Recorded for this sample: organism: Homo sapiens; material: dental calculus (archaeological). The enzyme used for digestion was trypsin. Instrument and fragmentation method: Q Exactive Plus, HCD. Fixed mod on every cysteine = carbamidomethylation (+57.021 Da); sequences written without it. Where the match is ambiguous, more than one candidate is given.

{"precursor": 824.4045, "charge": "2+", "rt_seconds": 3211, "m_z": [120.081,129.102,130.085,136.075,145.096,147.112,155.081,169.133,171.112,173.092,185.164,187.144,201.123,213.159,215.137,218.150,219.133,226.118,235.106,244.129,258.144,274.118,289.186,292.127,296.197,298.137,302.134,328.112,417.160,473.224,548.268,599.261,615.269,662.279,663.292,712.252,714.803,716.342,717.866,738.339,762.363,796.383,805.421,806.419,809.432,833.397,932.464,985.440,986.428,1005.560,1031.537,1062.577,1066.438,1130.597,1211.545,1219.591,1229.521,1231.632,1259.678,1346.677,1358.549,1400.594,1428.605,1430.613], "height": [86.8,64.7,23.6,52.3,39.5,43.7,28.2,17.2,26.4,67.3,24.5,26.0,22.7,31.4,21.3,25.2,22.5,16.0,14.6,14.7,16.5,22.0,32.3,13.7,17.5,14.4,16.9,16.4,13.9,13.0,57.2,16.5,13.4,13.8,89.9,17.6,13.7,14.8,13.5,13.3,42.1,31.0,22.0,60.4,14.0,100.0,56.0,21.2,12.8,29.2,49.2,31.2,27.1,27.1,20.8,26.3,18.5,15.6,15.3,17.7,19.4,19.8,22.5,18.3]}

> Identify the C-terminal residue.
It is lysine (K).

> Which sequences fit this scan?
1. TAEN(+0.98)TVVVAVDGSDAAK [0.99]

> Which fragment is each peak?
- y1-H2O, 129.102
- y1-NH3, 130.085
- a2, 145.096
- y1, 147.112
- b2-H2O, 155.081
- internal-VA, 171.112
- b2, 173.092
- y2-NH3, 201.123
- y2, 218.150
- y3, 289.186
- b3, 302.134
- b4, 417.160
- y6, 548.268
- b6-H2O, 599.261
- y7, 663.292
- b7, 716.342
- y8, 762.363
- y9, 833.397
- y10, 932.464
- y11, 1031.537
- y12, 1130.597
- y14, 1346.677

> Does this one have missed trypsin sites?
None present.

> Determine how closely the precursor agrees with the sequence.
We calculate m/z 824.4072, so the error is -3.3 ppm.

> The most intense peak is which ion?
At m/z 833.397 the ion is y9, which denotes the last 9 residues (AVDGSDAAK), charge 1+.

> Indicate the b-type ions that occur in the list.
b2, b3, b4 and b7.